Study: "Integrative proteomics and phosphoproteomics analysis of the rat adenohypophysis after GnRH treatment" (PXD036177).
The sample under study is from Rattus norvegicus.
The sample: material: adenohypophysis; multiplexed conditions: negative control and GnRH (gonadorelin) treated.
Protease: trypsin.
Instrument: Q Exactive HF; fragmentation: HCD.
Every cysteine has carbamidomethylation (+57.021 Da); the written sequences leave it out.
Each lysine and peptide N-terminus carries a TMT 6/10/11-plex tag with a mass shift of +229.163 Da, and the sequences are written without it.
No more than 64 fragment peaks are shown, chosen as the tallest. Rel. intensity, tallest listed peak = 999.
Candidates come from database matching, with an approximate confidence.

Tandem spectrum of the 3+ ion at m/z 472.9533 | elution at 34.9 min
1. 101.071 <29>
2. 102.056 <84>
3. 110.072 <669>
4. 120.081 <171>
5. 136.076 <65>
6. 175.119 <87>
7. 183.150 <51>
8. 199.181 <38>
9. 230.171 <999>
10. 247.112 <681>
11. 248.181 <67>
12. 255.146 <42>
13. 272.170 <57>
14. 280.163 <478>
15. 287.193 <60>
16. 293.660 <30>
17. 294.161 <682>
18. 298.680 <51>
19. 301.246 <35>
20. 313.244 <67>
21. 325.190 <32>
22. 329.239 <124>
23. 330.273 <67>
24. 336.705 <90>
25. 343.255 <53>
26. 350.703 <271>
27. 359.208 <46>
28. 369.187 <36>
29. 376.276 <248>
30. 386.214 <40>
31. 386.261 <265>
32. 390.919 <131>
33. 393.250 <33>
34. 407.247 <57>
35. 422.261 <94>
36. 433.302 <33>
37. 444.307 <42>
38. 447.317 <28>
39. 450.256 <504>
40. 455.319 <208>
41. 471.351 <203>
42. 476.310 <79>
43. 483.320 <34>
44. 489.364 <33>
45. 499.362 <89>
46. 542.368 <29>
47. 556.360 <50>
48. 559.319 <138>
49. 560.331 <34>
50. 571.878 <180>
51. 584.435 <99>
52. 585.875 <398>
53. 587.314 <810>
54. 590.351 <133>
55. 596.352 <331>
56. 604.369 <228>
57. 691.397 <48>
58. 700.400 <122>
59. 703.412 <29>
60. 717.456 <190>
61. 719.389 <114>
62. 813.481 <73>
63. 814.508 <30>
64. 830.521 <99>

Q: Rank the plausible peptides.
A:
#1 GYHLLKPM: 0.99

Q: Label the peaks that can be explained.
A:
230.171 → tag ion
587.314 → b3
294.161 → b3++
247.112 → y2
110.072 → Imm-H
450.256 → b2
585.875 → b6++
350.703 → b4++
604.369 → y3
455.319 → int KP
471.351 → int LK
717.456 → y4
559.319 → a3
700.400 → b4
584.435 → int LLK
422.261 → a2
813.481 → b5
136.076 → Imm-Y
287.193 → b1
407.247 → b5++

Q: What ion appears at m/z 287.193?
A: That peak, m/z 287.193, is b1: the first residue (G), charge 1+.